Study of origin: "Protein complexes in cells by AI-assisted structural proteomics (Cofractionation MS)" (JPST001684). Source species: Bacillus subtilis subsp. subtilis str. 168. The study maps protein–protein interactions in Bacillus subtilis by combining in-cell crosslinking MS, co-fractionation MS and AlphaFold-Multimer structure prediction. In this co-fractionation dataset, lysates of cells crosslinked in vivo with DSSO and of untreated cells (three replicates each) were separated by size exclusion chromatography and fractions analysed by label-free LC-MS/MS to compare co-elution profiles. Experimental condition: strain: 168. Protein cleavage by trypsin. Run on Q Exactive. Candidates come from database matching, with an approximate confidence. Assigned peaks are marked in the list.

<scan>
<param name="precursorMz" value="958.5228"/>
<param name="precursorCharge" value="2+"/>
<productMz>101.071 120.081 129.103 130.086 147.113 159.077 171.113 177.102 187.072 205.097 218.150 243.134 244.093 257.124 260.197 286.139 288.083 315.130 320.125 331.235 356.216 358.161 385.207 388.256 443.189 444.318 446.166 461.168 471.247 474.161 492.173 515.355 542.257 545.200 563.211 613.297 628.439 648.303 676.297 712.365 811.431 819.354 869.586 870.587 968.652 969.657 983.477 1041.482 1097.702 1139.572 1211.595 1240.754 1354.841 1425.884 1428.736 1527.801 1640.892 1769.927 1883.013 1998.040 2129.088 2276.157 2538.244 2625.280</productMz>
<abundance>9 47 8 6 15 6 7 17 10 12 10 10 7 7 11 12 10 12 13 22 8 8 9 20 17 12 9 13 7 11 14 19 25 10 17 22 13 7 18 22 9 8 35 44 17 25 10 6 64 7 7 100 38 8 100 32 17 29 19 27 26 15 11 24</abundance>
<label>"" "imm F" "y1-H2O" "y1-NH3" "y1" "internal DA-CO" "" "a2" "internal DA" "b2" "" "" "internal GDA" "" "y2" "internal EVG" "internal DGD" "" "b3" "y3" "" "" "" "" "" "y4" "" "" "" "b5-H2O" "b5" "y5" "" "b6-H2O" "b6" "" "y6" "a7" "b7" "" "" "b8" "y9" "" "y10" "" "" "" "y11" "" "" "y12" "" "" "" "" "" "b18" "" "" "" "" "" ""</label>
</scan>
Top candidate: GFDGDALE[Methyl]EVGAIIALALK
Probability: 0.90
Next best: none close
PTMs: methylation on E8; Elemental formula: C87H142N20O28; Monoisotopic mass: 1915.0302 Da; Bonds covered: 14 of 18; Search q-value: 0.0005; Neutral mass: 1915.031 Da; Stretches of unproven order: G1-F2, G4-D5, G11-I13